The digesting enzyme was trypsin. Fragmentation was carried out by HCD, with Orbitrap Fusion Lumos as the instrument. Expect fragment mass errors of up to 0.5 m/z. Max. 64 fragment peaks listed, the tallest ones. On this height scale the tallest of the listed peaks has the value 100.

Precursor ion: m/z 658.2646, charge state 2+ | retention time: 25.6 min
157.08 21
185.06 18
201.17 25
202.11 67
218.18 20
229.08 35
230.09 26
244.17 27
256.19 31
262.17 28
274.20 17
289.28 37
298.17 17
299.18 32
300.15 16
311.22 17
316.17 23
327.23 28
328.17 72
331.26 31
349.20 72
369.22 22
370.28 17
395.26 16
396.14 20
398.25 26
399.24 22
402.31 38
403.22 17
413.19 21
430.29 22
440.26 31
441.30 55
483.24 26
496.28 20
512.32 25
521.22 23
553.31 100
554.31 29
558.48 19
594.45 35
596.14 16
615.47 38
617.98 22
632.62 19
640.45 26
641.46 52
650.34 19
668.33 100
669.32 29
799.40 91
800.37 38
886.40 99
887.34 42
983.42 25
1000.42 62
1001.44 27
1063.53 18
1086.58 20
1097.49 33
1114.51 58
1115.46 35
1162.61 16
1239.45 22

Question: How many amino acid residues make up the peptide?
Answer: The peptide is 12 residues long.

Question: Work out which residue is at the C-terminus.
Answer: Lysine (K).

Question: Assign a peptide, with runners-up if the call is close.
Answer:
- SNNNSMDGFSDK, probability 0.99

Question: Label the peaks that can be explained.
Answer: 185.06 [b2-NH3]; 202.11 [b2]; 244.17 [y2-H2O]; 262.17 [y2]; 298.17 [b3-H2O]; 299.18 [b3-NH3]; 316.17 [b3]; 349.20 [y3]; 413.19 [b4-NH3]; 430.29 [b4]; 496.28 [y4]; 553.31 [y5]; 554.31 [y5 13C]; 650.34 [y6-H2O]; 668.33 [y6]; 669.32 [y6 13C]; 799.40 [y7]; 800.37 [y7 13C]; 886.40 [y8]; 887.34 [y8 13C]; 983.42 [y9-NH3]; 1000.42 [y9]; 1001.44 [y9 13C]; 1114.51 [y10]; 1115.46 [y10 13C]

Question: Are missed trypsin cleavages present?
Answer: Count: 0.

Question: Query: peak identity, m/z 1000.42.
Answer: m/z: 1000.42 | Ion: y9 | Description: the last 9 residues (NSMDGFSDK), charge 1+

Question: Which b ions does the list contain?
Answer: b2, b3 and b4.